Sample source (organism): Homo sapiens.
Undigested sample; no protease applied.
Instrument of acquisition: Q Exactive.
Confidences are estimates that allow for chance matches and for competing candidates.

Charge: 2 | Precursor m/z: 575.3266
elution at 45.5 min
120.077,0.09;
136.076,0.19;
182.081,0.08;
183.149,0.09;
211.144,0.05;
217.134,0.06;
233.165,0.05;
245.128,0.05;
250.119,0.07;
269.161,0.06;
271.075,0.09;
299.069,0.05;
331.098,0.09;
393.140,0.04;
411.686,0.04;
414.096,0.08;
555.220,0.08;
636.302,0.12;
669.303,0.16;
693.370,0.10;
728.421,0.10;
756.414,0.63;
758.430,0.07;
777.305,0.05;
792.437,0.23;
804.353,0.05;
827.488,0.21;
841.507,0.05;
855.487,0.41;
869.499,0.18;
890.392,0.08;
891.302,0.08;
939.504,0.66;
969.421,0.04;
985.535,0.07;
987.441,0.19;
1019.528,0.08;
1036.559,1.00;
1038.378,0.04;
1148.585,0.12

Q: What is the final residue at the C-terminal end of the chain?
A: Residue: tyrosine (Y).

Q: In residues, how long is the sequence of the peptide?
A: A total of 9 residues.

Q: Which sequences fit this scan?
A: IPFVRQQVY [0.99]

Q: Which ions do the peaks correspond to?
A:
  182.08 y1
  693.37 y5
  792.44 y6
  939.50 y7
  1036.56 y8
  211.14 b2
  869.50 b7
  1019.53 y8-NH3
  183.15 a2
  841.51 a7
  217.13 PF-CO internal
  245.13 PF internal
  756.41 PFVRQQ internal
  136.08 Y immonium

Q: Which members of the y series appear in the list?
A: y1, y5, y6, y7 and y8.

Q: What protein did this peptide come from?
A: Trifunctional enzyme subunit alpha, mitochondrial (HADHA, P40939), residues 275 to 283.

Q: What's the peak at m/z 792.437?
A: The signal at m/z 792.437 is annotated y6: the last 6 residues (VRQQVY), charge 1+.